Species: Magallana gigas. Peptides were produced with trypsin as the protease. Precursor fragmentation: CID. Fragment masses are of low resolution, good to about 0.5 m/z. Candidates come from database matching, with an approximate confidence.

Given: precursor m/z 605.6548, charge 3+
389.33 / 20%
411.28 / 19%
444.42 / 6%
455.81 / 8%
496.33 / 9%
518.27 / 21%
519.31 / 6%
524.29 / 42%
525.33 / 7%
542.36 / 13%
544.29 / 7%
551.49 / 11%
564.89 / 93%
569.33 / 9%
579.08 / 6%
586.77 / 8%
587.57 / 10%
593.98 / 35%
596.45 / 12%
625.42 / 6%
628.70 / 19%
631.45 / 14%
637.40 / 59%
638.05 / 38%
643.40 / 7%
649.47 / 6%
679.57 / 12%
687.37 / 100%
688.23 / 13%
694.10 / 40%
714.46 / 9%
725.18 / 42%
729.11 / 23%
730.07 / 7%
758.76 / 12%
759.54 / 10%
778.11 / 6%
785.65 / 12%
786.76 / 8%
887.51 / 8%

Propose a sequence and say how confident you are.
ELDAITATLQQLENQK
Match confidence: confident, 99%
Alternative assignments: none

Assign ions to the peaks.
389.33 -> y3 +NQK | 518.27 -> y4 +E | 631.45 -> y5 +L | 887.51 -> y7 +QQ | 444.42 -> y7 2+ | 551.49 -> y9 2+ +TL | 586.77 -> y10 2+ +A | 637.40 -> y11 2+ +T | 694.10 -> y12 2+ +I | 542.36 -> b5 | 643.40 -> b6 +T | 714.46 -> b7 +A | 649.47 -> b12 2+ | 778.11 -> y14-H2O 2+ | 411.28 -> b4-H2O | 625.42 -> b6-H2O | 455.81 -> b9-H2O 2+ | 519.31 -> y4 isotope

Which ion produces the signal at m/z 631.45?
The signal at m/z 631.45 corresponds to y5, namely the last 5 residues (LENQK), charge 1+.

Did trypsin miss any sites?
Zero missed sites.

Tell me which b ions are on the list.
b5, b6, b7 and b12.

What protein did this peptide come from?
Epidermal growth factor receptor substrate 15-like 1 (CGI_10006360, K1PN15), residues 1125 to 1140 (shared; other genes: 3).